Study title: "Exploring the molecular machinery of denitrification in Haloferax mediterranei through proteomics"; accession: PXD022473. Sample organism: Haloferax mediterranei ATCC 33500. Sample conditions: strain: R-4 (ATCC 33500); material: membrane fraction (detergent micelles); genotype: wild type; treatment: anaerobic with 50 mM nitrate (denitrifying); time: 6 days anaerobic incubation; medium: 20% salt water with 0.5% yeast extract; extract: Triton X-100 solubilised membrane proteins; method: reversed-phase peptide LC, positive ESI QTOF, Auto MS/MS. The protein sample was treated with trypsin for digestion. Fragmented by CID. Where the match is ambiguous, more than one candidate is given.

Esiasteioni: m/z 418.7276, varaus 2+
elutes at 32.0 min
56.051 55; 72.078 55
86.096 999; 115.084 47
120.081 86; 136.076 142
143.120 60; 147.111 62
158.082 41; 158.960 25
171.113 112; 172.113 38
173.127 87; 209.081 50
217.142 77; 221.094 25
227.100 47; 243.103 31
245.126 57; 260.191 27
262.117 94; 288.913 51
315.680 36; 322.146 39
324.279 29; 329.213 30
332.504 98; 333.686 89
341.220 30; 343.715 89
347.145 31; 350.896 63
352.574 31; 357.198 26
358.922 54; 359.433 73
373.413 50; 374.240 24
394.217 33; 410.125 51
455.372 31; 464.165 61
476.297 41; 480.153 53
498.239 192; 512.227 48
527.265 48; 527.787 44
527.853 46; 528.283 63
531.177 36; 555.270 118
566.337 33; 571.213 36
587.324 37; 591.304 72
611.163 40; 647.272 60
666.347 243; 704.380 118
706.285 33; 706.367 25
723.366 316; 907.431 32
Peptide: LGYENIK
ID confidence: likely
Peak annotations: y1 at 147.111; y3 at 374.240; y5 at 666.347; y6 at 723.366; b2 at 171.113; a2 at 143.120; immonium L/I at 86.096; immonium Y at 136.076